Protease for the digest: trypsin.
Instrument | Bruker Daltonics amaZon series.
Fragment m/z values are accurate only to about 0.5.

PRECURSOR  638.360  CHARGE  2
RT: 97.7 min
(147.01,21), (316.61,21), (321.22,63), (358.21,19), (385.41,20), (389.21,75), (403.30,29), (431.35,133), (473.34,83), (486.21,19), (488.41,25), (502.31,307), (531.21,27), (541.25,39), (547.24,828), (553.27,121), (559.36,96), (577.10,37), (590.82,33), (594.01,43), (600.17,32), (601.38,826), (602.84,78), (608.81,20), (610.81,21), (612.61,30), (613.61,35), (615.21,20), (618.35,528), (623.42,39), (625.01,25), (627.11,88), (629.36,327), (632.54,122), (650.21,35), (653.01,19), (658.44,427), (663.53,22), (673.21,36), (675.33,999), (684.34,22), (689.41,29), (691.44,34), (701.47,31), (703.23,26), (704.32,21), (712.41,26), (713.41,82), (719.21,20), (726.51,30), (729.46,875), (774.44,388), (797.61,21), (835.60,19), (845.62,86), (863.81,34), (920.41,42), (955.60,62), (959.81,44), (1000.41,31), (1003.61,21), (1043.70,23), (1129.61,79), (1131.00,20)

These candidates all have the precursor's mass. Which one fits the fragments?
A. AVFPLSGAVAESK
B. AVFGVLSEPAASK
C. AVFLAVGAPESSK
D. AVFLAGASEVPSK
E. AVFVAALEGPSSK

C: AVFLAVGAPESSK. Matched ions (b and y): 6 for A, 6 for B, 16 for C, 9 for D and 8 for E.

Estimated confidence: 99%
Ions assigned:
  147.01 y1
  321.22 y3
  403.30 a4
  431.35 b4
  502.31 b5
  547.24 y5
  553.27 y11²⁺
  601.38 b6
  602.84 y12²⁺
  618.35 y6
  629.36 parent-H2O²⁺
  658.44 b7
  675.33 y7
  701.47 a8
  729.46 b8
  774.44 y8
  845.62 y9
  955.60 b10
  1129.61 b12